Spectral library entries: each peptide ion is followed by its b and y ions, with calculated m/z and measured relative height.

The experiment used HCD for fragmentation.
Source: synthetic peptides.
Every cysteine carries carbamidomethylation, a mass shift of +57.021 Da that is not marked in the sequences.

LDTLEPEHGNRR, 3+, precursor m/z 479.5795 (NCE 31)
175.119 48 y1
229.118 20 b2
320.175 15 y5 2+
433.223 56 y7 2+
497.744 32 y8 2+
554.286 39 y9 2+
604.810 100 y10 2+
631.810 17 b11 2+
662.324 67 y11 2+

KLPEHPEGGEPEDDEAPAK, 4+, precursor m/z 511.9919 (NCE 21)
147.113 2 y1
242.186 2 b2
315.203 9 y3
315.658 2 y6 2+
358.845 3 b10 3+
373.172 10 y7 2+
386.240 11 y4
391.196 1 b11 3+
434.210 6 b12 3+
472.553 3 b13 3+
473.243 5 b9 2+
486.219 11 y9 2+
515.282 10 y5
537.764 100 b10 2+
586.291 27 b11 2+
605.341 1 b5
630.309 18 y6
650.812 17 b12 2+
708.326 6 b13 2+
745.336 38 y7
765.839 3 b14 2+
874.379 2 y8

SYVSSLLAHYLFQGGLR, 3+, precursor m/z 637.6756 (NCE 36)
175.119 14 y1
251.103 98 b2
288.203 2 y2
345.224 4 y3
350.171 8 b3
402.246 23 y4
437.203 1 b4
530.305 18 y5
545.793 39 y9 2+
561.285 1 b10 2+
581.312 15 y10 2+
637.319 3 b6
637.854 7 y11 2+
677.373 43 y6
694.396 6 y12 2+
737.912 10 y13 2+
781.428 27 y14 2+
790.457 64 y7
830.962 14 y15 2+
953.520 100 y8
958.499 2 b9
1090.579 67 y9
1161.616 56 y10
1274.700 17 y11
1387.784 2 y12

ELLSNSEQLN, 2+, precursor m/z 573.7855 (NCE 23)
133.061 100 y1
243.134 12 b2
246.145 34 y2
374.203 10 y3
773.368 8 b7
791.353 14 y7
901.426 51 b8
1014.510 28 b9

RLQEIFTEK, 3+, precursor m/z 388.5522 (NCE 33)
147.113 100 y1
199.629 4 b3 2+
270.192 39 b2
276.155 23 y2
377.203 40 y3
398.251 45 b3
524.271 46 y4
527.294 99 b4
640.378 10 b5

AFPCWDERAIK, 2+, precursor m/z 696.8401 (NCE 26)
147.113 3 y1
219.113 3 b2
260.197 1 y2
316.166 1 b3
331.234 1 y3
476.196 1 b4
487.335 1 y4
531.727 1 b8 2+
539.261 2 y8 2+
567.245 1 b9 2+
587.787 100 y9 2+
616.378 3 y5
623.787 1 b10 2+
661.322 4 y10 2+
662.276 1 b5
731.405 2 y6
777.302 1 b6
917.484 4 y7
1062.446 1 b8
1077.515 2 y8
1133.483 1 b9
1174.567 13 y9
1246.567 3 b10

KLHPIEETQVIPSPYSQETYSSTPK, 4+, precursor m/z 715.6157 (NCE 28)
147.113 40 y1
244.166 38 y2
345.213 13 y3
379.245 21 b3
519.277 23 y5
538.790 59 b9 2+
588.325 100 b10 2+
644.867 77 b11 2+
682.341 56 y6
694.322 61 y12 2+
736.909 29 b13 2+
783.388 76 y7
786.365 29 y14 2+
873.426 14 y23 3+
892.441 13 y16 2+
912.431 44 y8
1040.490 28 y9
1076.573 19 b9
1127.521 37 y10
1175.642 32 b10
1288.726 31 b11
1387.638 16 y12